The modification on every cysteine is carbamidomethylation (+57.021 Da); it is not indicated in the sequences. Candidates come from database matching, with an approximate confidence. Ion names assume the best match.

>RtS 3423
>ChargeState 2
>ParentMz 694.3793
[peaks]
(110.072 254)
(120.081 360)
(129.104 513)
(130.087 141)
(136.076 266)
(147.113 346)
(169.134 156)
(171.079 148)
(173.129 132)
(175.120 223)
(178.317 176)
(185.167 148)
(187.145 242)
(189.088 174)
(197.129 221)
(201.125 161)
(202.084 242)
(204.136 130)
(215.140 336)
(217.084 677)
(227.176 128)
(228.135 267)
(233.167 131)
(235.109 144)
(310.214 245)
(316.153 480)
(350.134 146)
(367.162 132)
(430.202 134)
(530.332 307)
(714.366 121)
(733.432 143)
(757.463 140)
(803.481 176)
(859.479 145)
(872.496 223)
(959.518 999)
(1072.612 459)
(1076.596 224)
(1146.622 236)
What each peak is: y9 = 959.518, b2 = 217.084, y1-H2O = 129.104, b3 = 316.153, y10 = 1072.612, y1 = 147.113, y5 = 530.332, y8 = 872.496, a2 = 189.088, y1-NH3 = 130.087, y7 = 757.463
Putative IDs:
1. TDVLSDNLGNLVK | almost certain, 99%
Molecular formula: C59H102N16O22 | Calculated mass: 1386.7355 Da | Bond coverage: 7 of 12 | Measured neutral mass: 1386.744 Da

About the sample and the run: The proteins underwent trypsin digestion. Acquisition: HCD on Orbitrap Fusion Lumos.